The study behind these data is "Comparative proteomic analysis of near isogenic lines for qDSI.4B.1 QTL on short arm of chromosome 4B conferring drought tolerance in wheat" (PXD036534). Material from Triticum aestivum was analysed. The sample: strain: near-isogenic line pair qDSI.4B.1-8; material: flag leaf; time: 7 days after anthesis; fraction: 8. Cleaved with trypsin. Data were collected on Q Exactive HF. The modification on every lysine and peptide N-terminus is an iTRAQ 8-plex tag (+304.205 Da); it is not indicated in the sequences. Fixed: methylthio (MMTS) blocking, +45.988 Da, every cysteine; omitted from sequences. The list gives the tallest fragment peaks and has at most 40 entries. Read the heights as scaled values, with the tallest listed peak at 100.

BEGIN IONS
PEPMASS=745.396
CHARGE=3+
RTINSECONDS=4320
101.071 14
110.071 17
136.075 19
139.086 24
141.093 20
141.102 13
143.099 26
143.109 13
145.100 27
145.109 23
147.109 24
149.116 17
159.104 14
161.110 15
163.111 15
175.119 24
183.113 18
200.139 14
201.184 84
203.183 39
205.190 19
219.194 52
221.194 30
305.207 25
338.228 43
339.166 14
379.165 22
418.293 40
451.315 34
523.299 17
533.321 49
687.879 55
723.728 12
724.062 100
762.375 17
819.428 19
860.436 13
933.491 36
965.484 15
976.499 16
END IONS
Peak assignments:
y1+ +K 451.315
y4+ +CLM(ox) 860.436
b1+ +L 418.293
b2+ +D 533.321
b7++ 523.299
b10++ +LTD 687.879
b11++ +C 762.375
p-CH4SO+++ 724.062
Putative peptide: LDLAGRDLTDCLM(ox)K - high
Monoisotopic mass: 2233.1730 Da; Intensity explained: 30%; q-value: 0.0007; Neutral mass: 2233.166 Da